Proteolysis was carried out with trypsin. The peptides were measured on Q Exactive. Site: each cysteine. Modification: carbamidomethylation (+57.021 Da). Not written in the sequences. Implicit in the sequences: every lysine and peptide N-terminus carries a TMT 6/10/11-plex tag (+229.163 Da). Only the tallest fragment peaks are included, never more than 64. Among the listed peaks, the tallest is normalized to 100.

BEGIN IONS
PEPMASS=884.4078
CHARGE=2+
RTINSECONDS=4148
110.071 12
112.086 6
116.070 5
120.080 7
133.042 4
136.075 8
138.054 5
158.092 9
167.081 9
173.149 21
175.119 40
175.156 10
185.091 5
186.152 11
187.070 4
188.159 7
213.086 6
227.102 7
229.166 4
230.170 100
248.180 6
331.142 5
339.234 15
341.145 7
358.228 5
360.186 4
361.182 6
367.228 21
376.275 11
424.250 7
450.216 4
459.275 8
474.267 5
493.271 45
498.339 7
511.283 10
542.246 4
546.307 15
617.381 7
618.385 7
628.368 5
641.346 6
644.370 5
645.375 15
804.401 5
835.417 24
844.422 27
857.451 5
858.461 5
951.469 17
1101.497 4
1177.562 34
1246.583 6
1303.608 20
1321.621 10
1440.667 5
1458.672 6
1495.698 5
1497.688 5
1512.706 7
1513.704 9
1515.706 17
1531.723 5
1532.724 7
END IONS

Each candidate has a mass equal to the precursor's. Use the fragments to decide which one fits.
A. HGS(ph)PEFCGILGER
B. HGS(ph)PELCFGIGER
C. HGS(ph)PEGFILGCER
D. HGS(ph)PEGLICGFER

HGS(ph)PEFCGILGER, labeled A.

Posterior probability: 99%
Labelled peaks: 230.170 = whole tag; 493.271 = b3-H3PO4; 175.119 = y1; 1177.562 = y10; 835.417 = p-H3PO4 2+; 367.228 = b1; 1303.608 = y12-H3PO4; 951.469 = y8; 339.234 = a1; 110.071 = imm. H; 158.092 = y1-NH3; 424.250 = b2; 120.080 = imm. F; 1246.583 = y11-H3PO4; 112.086 = imm. R-NH3; 361.182 = y3; 644.370 = y6; 804.401 = y7; 474.267 = y4; 331.142 = CGI internal; 133.042 = imm. C(cam); 542.246 = b8-H3PO4 2+